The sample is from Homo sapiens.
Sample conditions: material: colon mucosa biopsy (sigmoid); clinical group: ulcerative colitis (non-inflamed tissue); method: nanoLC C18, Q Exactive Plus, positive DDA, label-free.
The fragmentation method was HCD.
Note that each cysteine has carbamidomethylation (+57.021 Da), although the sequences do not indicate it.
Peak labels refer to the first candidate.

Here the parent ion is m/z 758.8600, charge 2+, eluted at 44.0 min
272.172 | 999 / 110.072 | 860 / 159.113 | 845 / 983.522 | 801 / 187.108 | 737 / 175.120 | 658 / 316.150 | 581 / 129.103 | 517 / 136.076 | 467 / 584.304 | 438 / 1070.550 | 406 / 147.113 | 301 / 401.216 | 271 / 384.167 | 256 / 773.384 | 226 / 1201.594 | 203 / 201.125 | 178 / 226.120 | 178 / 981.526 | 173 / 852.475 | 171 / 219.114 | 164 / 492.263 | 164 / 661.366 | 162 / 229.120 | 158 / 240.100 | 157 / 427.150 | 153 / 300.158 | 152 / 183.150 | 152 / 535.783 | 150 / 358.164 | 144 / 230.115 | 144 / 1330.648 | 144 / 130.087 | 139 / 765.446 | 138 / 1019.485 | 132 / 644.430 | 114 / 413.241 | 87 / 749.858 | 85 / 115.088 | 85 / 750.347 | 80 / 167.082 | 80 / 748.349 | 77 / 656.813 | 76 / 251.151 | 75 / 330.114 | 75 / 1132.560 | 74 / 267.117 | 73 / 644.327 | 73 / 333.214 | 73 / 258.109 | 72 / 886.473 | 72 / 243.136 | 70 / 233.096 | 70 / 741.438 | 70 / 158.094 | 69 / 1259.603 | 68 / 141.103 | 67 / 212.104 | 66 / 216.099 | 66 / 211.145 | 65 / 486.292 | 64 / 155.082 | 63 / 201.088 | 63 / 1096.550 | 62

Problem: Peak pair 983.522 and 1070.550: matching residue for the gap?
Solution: The observed gap, 87.028, agrees with the residue mass of serine (S), 87.032.

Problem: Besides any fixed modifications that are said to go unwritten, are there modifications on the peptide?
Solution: Modifications to report: none.

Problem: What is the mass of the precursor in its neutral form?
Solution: 1515.705 Da. Working: subtract the proton mass 1.00728 from the m/z, then multiply by 2.

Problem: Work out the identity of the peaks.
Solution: 272.172 = y2; 159.113 = a2; 983.522 = y8; 187.108 = b2; 175.120 = y1; 316.150 = b3; 1070.550 = y9; 401.216 = y3; 773.384 = y6; 1201.594 = y10; 201.125 = int VE-CO; 492.263 = y8^2; 229.120 = int VE; 183.150 = int PI-CO; 535.783 = y9^2; 1330.648 = y11; 749.858 = parent-H2O^2; 750.347 = parent-NH3^2; 656.813 = y11-H2O^2; 886.473 = y7; 243.136 = int IE; 158.094 = y1-NH3; 211.145 = int PI

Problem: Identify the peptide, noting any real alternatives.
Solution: SVEMSPIEKDEPR - fairly confident

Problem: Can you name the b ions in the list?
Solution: b2 and b3.